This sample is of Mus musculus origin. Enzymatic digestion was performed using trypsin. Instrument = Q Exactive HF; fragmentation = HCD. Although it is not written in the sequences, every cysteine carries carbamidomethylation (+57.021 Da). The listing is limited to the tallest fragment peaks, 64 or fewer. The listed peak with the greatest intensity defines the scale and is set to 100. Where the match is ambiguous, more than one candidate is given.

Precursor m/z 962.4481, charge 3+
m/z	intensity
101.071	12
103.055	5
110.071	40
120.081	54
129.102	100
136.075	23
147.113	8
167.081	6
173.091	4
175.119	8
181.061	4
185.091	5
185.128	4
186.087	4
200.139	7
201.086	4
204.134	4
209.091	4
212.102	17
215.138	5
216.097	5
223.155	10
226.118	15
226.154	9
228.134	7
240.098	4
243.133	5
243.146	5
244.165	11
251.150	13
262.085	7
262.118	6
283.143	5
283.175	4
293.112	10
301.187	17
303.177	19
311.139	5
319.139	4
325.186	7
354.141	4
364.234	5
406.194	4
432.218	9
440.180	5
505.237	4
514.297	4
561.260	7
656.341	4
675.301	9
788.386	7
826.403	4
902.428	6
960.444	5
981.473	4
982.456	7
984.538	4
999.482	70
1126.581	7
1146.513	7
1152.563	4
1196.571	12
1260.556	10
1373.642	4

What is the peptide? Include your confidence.
FNKEQQNAFYEILNM(ox)PNLNEEQR - 99%

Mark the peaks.
  999.48 y8
  120.08 immonium F
  136.08 immonium Y
  303.18 y2
  101.07 immonium Q
  1260.56 y10
  675.30 y5
  432.22 y3
  175.12 y1
  788.39 y6
  1146.51 y9
  561.26 y4
  325.19 int PNL
  982.46 y8-17
  262.12 b2
  902.43 y7
  960.44 b8
  440.18 int FYE
  406.19 int YEI
  981.47 y8-18
  1373.64 y11

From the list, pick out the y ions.
y1, y2, y3, y4, y5, y6, y7, y8, y9, y10 and y11.

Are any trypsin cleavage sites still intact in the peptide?
Cleavage did not occur after K3; the total is 1.

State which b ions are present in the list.
b2 and b8.